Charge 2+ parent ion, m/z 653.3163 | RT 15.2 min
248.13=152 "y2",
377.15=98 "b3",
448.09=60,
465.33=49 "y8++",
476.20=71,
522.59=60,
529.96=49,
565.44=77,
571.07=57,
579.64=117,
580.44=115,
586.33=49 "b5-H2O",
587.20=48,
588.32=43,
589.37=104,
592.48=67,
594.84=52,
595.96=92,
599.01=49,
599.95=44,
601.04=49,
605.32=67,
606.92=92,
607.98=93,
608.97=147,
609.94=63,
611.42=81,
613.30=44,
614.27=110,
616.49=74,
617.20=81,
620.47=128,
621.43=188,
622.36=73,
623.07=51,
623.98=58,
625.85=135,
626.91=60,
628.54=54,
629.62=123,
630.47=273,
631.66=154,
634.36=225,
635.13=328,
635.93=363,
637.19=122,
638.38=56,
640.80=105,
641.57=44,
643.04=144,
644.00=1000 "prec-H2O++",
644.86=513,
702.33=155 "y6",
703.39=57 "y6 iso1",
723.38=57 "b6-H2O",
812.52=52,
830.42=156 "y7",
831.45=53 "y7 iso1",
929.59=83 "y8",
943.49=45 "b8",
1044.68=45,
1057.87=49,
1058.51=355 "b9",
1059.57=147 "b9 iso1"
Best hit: FNDVKHAMDTK - 99%
Elemental formula: C56H88N16O18S
Error: -0.2 ppm
Explained intensity: 31%
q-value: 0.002
Precursor neutral mass: 1304.618 Da
Residues whose order the peaks leave open: F1-D3, H6-M8, T10-K11

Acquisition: The sample was taken from Staphylococcus aureus. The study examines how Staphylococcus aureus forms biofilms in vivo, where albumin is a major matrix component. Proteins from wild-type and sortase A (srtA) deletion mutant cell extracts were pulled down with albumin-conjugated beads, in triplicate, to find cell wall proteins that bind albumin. Sample conditions: genotype: wild type; treatment: albumin bait; extract: albumin pull-down. Proteolysis was carried out with trypsin. Instrument and fragmentation method: LTQ Orbitrap Elite, CID. Fragment masses are of low resolution, good to about 0.5 m/z.